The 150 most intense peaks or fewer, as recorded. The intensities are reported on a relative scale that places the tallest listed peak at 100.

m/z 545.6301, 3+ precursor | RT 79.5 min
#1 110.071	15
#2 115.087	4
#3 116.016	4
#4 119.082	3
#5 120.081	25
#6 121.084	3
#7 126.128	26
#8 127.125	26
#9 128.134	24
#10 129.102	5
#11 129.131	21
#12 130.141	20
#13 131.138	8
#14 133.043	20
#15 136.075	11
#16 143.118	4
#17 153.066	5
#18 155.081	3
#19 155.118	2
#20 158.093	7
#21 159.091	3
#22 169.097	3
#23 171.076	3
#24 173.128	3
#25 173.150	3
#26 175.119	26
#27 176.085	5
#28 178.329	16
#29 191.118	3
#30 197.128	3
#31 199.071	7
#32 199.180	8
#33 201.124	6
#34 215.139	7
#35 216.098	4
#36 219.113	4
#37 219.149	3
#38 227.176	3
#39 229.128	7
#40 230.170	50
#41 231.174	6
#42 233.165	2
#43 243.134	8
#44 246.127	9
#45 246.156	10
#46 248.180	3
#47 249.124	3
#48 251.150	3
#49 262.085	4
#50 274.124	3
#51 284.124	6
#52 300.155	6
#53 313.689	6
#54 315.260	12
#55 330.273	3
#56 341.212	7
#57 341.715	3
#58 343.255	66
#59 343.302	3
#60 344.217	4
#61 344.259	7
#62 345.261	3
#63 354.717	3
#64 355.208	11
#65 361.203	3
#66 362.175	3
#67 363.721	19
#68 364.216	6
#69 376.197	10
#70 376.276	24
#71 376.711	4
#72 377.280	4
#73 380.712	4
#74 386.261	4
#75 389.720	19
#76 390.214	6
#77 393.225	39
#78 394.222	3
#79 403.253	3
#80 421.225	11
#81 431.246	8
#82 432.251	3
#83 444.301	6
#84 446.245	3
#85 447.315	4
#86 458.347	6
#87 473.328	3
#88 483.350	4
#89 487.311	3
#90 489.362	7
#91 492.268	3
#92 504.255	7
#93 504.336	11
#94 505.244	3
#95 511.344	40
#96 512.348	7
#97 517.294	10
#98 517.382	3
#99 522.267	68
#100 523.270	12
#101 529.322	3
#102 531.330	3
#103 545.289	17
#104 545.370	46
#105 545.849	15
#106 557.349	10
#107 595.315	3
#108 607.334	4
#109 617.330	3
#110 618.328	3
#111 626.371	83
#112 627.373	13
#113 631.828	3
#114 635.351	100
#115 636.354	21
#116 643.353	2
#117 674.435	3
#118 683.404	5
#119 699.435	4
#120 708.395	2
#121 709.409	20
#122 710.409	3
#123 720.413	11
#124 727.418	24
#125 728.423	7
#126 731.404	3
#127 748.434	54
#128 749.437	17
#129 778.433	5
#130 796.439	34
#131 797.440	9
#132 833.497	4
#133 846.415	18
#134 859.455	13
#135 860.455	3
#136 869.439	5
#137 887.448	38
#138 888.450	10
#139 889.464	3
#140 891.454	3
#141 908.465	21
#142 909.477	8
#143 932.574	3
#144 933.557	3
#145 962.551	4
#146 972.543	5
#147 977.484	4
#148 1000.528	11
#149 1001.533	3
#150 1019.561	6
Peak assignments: 175.119 is y1+, 246.156 is y2+, 393.225 is y3+, 522.267 is y4+, 635.351 is y5+, 748.434 is y6+, 908.465 is y7+, 343.255 is b1+, 511.344 is b3+, 626.371 is b4+, 727.418 is b5+, 887.448 is b6+, 1000.528 is b7+, 158.093 is y1-NH3+, 229.128 is y2-NH3+, 376.197 is y3-NH3+, 504.255 is y4-H2O+, 505.244 is y4-NH3+, 618.328 is y5-NH3+, 731.404 is y6-NH3+, 709.409 is b5-H2O+, 869.439 is b6-H2O+, 315.260 is a1+, 483.350 is a3+, 859.455 is a6+, 972.543 is a7+, 169.097 is internal-PA, 191.118 is internal-FA-CO, 199.180 is internal-LL-CO, 215.139 is internal-LE-CO, 219.113 is internal-FA, 227.176 is internal-LL, 243.134 is internal-LE, 246.127 is internal-C[Carbamidomethyl]L-CO, 262.085 is internal-TC[Carbamidomethyl], 274.124 is internal-C[Carbamidomethyl]L, 284.124 is internal-PAD, 120.081 is imm(F), 133.043 is imm(C(cam)), 230.170 is intact tag, 126.128 is reporter, 127.125 is reporter, 128.134 is reporter, 129.131 is reporter, 130.141 is reporter, 131.138 is reporter, 121.084 is imm(F) isotope, 231.174 is intact tag isotope, 344.259 is b1+ isotope, 345.261 is b1+ 2nd isotope, 512.348 is b3+ isotope, 523.270 is y4+ isotope, 627.373 is b4+ isotope, 636.354 is y5+ isotope, 710.409 is b5-H2O+ isotope, 728.423 is b5+ isotope, 749.437 is y6+ isotope, 860.455 is a6+ isotope, 888.450 is b6+ isotope, 1001.533 is b7+ isotope
Plausible peptides: {"[TMT6plex]-LPADTC[Carbamidomethyl]LLEFAR": "confident, 99%"}
PTMs: a TMT 6/10/11-plex tag on the N-terminus and carbamidomethylation on C6 | Molecular formula: C70[13C]4H120N17[15N]O21S | Calculated mass: 1633.8701 Da | Error: -1.0 ppm | Matched intensity: 65% | Protein: Lysophosphatidylcholine acyltransferase 1 (LPCAT1, Q8NF37) | Species: Homo sapiens | Precursor neutral mass: 1633.868 Da | Order not shown by the fragments: P2-A3

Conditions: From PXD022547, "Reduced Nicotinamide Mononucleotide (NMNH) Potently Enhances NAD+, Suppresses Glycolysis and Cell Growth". Organism: Homo sapiens. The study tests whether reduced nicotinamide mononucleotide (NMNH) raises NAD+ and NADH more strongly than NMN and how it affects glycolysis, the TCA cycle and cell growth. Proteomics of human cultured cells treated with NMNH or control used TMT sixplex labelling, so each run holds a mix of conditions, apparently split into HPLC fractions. Recorded for this sample: material: cultured cells. Proteins were cut into peptides with trypsin. Instrument used: Orbitrap Fusion Lumos. Fragmentation used: HCD.